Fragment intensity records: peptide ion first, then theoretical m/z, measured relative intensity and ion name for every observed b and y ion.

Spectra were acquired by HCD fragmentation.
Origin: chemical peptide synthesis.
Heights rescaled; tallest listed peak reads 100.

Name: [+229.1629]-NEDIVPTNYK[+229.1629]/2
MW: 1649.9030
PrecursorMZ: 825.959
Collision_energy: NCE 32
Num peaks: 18
344.213 12 b1
376.276 21 y1
473.256 13 b2
539.339 14 y2
588.283 94 b3
653.382 9 y3
701.367 54 b4
754.430 5 y4
800.435 63 b5
851.482 100 y5
897.488 1 b6
950.551 17 y6
998.536 3 b7
1063.635 12 y7
1112.578 4 b8
1178.662 5 y8
1275.642 2 b9
1307.704 3 y9

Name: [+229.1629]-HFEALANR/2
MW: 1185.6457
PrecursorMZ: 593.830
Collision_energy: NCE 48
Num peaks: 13
175.119 93 y1
289.162 13 y2
357.692 35 b4++
360.199 15 y3
367.229 100 b1
473.283 9 y4
514.298 32 b2
544.320 43 y5
643.340 74 b3
673.363 13 y6
714.377 44 b4
820.431 21 y7
827.461 6 b5

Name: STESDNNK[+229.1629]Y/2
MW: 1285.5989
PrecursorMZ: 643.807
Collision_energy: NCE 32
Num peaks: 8
182.081 19 y1
189.087 44 b2
539.339 93 y2
653.382 63 y3
767.425 69 y4
882.452 77 y5
969.484 100 y6
1098.526 43 y7